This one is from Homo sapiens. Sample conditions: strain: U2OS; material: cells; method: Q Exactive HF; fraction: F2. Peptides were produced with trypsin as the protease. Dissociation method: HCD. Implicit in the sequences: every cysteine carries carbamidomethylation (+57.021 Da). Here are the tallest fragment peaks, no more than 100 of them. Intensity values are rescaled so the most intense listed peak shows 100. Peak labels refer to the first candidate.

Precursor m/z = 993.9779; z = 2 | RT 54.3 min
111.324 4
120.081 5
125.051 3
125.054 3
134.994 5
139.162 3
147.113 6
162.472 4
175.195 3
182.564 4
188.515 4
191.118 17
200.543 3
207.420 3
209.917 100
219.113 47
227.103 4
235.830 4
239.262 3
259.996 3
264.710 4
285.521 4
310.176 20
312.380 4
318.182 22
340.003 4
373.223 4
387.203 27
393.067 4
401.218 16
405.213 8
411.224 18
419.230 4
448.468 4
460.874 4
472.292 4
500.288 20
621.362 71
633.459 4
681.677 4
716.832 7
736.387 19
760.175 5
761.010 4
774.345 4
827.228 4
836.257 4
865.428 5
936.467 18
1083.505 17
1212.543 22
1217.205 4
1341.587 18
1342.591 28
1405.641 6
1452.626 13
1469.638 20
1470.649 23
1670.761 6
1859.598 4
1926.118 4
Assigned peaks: y1+ at 147.113, y2+ at 310.176, y3+ at 411.224, y5+ at 621.362, y6+ at 736.387, y7+ at 865.428, y8+ at 936.467, y9+ at 1083.505, y10+ at 1212.543, y11+ at 1341.587, y12+ at 1469.638, b2+ at 219.113, b3+ at 318.182, b4+ at 405.213, y12-CH4SO+ at 1405.641, y12-NH3+ at 1452.626, b4-H2O+ at 387.203, b5-H2O+ at 500.288, a2+ at 191.118, imm. F at 120.081, y11+ 13C at 1342.591, y12+ 13C at 1470.649
Best match: AFVSIQEEM(+15.99)AEDPLTYK [very high, 99%]
Mods: oxidation on M9
Elemental formula: C88H135N19O31S
Matched intensity: 63%
Species: Homo sapiens
Precursor neutral mass: 1985.941 Da